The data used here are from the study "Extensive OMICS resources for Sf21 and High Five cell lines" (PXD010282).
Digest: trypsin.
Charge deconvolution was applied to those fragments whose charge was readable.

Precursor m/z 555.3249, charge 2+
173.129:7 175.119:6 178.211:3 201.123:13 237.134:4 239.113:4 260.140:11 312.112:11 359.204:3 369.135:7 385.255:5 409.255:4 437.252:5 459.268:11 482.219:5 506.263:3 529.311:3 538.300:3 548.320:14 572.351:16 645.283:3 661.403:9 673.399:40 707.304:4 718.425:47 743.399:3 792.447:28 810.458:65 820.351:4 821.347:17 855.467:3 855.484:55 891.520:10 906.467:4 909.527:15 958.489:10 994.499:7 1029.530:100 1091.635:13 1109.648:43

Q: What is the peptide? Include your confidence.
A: SLVHTIGGIGR
P(correct): 99%

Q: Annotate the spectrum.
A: 175.12: y1; 459.27: y5; 572.35: y6; 673.40: y7; 810.46: y8; 909.53: y9; 201.12: b2; 437.25: b4; 538.30: b5; 792.45: y8-18; 891.52: y9-18; 173.13: a2; 409.26: a4; 1109.65: parent

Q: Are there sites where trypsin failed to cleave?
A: The peptide contains none.